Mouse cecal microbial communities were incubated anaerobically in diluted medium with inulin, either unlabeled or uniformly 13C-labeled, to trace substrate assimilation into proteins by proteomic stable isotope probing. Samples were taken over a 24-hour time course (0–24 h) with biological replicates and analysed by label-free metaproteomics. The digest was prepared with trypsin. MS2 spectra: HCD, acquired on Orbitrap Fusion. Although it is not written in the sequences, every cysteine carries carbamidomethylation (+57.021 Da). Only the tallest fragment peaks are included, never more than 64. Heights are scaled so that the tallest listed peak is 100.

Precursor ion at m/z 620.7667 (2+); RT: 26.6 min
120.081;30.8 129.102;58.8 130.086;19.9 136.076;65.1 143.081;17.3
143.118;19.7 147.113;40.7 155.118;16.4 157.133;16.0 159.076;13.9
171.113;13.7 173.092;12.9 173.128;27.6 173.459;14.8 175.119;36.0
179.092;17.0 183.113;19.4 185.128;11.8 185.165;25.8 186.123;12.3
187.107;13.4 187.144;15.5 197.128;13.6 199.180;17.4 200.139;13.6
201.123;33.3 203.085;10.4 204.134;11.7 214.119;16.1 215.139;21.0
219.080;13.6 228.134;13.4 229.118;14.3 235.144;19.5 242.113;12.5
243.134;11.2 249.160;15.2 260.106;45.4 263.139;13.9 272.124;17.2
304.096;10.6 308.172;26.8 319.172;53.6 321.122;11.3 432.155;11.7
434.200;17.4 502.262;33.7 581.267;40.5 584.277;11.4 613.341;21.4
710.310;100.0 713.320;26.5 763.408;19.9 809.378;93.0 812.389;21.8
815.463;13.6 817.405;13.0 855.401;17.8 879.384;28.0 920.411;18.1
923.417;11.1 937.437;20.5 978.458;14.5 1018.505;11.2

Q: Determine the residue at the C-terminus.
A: The residue is arginine (R).

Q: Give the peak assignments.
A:
- 175.119: y1
- 319.172: y3
- 434.200: y4
- 581.267: y5
- 710.310: y6
- 809.378: y7
- 937.437: y8
- 304.096: b3
- 432.155: b4
- 920.411: y8-NH3
- 120.081: immonium F

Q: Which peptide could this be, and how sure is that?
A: GDMQVEFDGSR (prob. 99%)

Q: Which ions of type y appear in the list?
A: y1, y3, y4, y5, y6, y7 and y8.

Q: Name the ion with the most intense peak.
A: Identity of m/z 710.310: y6 - the last 6 residues (EFDGSR), charge 1+.